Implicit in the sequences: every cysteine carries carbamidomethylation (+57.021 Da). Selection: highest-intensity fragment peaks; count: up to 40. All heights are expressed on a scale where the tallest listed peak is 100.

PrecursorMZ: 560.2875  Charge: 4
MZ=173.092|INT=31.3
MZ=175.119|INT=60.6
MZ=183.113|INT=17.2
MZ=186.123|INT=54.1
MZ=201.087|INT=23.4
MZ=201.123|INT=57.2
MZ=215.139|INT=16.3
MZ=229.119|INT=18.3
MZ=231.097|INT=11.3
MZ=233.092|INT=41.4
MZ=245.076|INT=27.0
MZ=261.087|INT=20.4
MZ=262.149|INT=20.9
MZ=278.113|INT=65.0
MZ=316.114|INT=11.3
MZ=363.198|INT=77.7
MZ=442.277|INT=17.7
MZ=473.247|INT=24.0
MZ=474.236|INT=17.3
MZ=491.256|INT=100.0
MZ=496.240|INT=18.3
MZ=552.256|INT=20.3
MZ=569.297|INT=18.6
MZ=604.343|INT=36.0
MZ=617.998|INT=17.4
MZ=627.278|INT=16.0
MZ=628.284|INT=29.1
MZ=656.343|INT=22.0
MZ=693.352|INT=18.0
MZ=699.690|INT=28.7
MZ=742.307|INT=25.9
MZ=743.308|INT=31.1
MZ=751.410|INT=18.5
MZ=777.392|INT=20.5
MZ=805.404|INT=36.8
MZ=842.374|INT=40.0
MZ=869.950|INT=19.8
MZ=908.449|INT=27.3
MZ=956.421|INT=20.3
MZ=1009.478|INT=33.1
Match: AAEDLGKDSITKEEFLQTSR
Assignment confidence: high, 99%
Alternative assignments: none
Molecular formula: C95H156N26O36; Calculated monoisotopic mass: 2237.1176 Da; Share of listed intensity explained: 60%; Bond coverage: 11 of 19; Protein: EF-hand domain-containing protein (TRIADDRAFT_21712, B3RPL0); Position in protein: 214-233; Stretches of unproven order: A1-E3, G6-K7, D8-T11, K12-E14
Interpreted peaks:
MZ=173.092|INT=31.3 <internal-AE-CO>
MZ=175.119|INT=60.6 <y1>
MZ=183.113|INT=17.2 <internal-SI-H2O>
MZ=186.123|INT=54.1 <internal-GK>
MZ=201.087|INT=23.4 <internal-AE>
MZ=201.123|INT=57.2 <internal-SI>
MZ=215.139|INT=16.3 <internal-IT>
MZ=229.119|INT=18.3 <internal-DL>
MZ=231.097|INT=11.3 <unassigned>
MZ=233.092|INT=41.4 <unassigned>
MZ=245.076|INT=27.0 <internal-ED>
MZ=261.087|INT=20.4 <unassigned>
MZ=262.149|INT=20.9 <y2>
MZ=278.113|INT=65.0 <unassigned>
MZ=316.114|INT=11.3 <internal-AED>
MZ=363.198|INT=77.7 <y3>
MZ=442.277|INT=17.7 <unassigned>
MZ=473.247|INT=24.0 <y4-H2O>
MZ=474.236|INT=17.3 <y4-NH3>
MZ=491.256|INT=100.0 <y4>
MZ=496.240|INT=18.3 <y8-H2O(2+)>
MZ=552.256|INT=20.3 <unassigned>
MZ=569.297|INT=18.6 <y9(2+)>
MZ=604.343|INT=36.0 <y5>
MZ=617.998|INT=17.4 <y16(3+)>
MZ=627.278|INT=16.0 <unassigned>
MZ=628.284|INT=29.1 <unassigned>
MZ=656.343|INT=22.0 <y17(3+)>
MZ=693.352|INT=18.0 <unassigned>
MZ=699.690|INT=28.7 <unassigned>
MZ=742.307|INT=25.9 <unassigned>
MZ=743.308|INT=31.1 <unassigned>
MZ=751.410|INT=18.5 <y6>
MZ=777.392|INT=20.5 <y13(2+)>
MZ=805.404|INT=36.8 <unassigned>
MZ=842.374|INT=40.0 <unassigned>
MZ=869.950|INT=19.8 <y15(2+)>
MZ=908.449|INT=27.3 <unassigned>
MZ=956.421|INT=20.3 <unassigned>
MZ=1009.478|INT=33.1 <unassigned>

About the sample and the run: The sample under study is from Trichoplax sp. H2. Sample details: material: whole animals. The proteins were cleaved with trypsin. Run on Q Exactive, fragmented with HCD.